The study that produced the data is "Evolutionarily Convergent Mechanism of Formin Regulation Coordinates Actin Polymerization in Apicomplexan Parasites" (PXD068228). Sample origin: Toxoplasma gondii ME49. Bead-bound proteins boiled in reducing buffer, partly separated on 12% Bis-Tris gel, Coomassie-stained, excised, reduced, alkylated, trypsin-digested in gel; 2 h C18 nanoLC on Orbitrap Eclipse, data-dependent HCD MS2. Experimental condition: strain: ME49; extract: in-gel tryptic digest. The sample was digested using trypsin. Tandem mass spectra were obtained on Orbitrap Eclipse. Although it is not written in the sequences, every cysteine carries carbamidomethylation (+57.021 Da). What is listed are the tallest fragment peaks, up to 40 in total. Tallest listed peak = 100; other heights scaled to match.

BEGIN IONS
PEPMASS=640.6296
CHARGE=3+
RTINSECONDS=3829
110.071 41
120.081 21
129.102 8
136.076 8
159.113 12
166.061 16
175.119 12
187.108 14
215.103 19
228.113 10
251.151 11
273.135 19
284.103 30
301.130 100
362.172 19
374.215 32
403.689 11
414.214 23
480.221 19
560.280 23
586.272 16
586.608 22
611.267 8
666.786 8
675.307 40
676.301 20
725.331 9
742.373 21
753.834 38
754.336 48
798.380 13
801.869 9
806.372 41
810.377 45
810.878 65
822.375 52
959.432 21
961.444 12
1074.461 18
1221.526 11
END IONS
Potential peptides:
#1 YHLGVEFDHFDADAQR, 0.99
Modified residues: none
Elemental formula: C86H118N24O27
Share of listed intensity explained: 76%
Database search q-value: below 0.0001
Protein: 2-oxoglutarate dehydrogenase, mitochondrial (TGME49_244200, S8F732)
Location: 421-436
Precursor neutral mass: 1918.867 Da
Order taken from the database: V5-E6, A12-D13, A14-Q15
Labelled peaks:
110.071 immonium H
120.081 immonium F
136.076 immonium Y
175.119 y1
251.151 internal HL
273.135 a2
301.130 b2
374.215 y3
414.214 b3
480.221 y8^2+
560.280 y5
586.272 y15^3+
586.608 y15^3+ 13C
611.267 y10^2+
666.786 y11-H2O^2+
675.307 y6
725.331 y12^2+
753.834 y13^2+
754.336 y13^2+ 13C
801.869 y14-NH3^2+
810.377 y14^2+
810.878 y14^2+ 13C
822.375 y7
959.432 y8
961.444 b8
1074.461 y9
1221.526 y10